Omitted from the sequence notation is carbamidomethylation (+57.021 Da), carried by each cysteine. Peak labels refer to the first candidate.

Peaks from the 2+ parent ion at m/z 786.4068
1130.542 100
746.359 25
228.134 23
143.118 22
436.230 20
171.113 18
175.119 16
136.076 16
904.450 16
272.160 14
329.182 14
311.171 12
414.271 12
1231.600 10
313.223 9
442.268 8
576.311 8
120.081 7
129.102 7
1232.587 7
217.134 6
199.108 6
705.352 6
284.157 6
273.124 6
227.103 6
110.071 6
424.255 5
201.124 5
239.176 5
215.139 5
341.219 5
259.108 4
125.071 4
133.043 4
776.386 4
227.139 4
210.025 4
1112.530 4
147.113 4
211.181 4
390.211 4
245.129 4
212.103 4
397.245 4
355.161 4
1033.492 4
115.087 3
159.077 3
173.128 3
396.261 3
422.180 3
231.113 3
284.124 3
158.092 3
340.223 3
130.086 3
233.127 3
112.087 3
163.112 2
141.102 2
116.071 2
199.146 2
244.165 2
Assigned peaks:
1130.54  y11
228.13  b3
143.12  a2
171.11  b2
175.12  y1
904.45  y9
272.16  internal-GLT
414.27  a5
1231.60  y12
313.22  a4
442.27  b5
576.31  y5
199.11  internal-TP
705.35  y6
227.10  internal-PE
424.26  b5-H2O
201.12  internal-VT
215.14  internal-LT
341.22  b4
776.39  y7
1112.53  y11-H2O
390.21  y3
355.16  internal-PEGA
1033.49  y10
173.13  internal-VT-CO
284.12  internal-PEG
158.09  y1-NH3
112.09  immonium R-NH3
Best candidate: GIGLTPEGAAESVTNR
Probability: 0.99
Mods: none | Mass error: +2.5 ppm | Explained intensity: 60% | From protein: UspA domain-containing protein (Synpcc7942_1115, Q31P74) | Organism: Synechococcus elongatus | Order taken from the database: G1-I2, G8-A9, S12-V13, T14-N15

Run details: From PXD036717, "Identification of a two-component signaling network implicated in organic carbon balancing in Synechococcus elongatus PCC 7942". Sample species: Synechococcus elongatus PCC 7942 = FACHB-805. Sample details: strain: PCC 7942; material: cells; genotype: sucrose export strain (CscB-SPS); extract: streptavidin-enriched biotinylated proteins; comparison: RpaA-APEX2 bait versus parent strain without fusion. The sample was digested using trypsin. Analysis was carried out on Q Exactive. The software merged each recognised isotope cluster into one peak at charge 1.